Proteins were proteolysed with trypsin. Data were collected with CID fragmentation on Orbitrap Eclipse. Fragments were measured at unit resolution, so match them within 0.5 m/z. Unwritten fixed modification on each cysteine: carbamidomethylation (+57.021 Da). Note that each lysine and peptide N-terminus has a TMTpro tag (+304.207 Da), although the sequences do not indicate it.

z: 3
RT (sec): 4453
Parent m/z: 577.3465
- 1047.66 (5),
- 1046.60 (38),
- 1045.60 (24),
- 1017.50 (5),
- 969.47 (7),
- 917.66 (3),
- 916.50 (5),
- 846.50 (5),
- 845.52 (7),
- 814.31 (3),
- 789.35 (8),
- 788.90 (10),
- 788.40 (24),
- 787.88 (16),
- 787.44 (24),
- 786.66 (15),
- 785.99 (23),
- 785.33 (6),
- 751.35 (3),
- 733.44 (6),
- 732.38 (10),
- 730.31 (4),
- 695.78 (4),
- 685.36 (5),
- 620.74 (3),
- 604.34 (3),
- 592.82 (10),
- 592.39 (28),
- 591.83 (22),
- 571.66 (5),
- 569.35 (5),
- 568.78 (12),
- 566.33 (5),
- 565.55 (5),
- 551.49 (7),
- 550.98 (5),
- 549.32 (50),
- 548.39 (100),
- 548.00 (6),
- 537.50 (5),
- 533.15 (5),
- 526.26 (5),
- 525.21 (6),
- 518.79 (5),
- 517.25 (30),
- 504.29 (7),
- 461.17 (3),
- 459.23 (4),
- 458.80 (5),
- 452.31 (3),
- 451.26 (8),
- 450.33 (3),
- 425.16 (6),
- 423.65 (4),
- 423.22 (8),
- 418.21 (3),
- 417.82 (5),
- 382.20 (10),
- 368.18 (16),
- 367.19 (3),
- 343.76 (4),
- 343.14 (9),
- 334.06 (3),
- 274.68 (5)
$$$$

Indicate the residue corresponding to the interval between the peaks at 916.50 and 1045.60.
The gap is 129.10, which matches glutamate (E), residue mass 129.04.

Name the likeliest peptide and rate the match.
WIGALAEHPK
Probability correct: 0.99

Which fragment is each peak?
y3^2+ at 343.14; b5^2+ at 423.22; y1 at 451.26; y1 13C at 452.31; b6^2+ at 458.80; y2 at 548.39; b8^2+ at 591.83; b2 at 604.34; y3 at 685.36; b4 at 732.38; b4 13C at 733.44; y4 at 814.31; b5 at 845.52; b6 at 916.50; b6 13C at 917.66; b7 at 1045.60

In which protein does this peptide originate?
Arsenate reductase (KY5_2204, A0A291Q6I9), residues 84 to 93.

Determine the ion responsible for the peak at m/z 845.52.
The ion at m/z 845.52 is b5, corresponding to the first 5 residues (WIGAL), charge 1+.

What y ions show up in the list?
y1, y2, y3 and y4.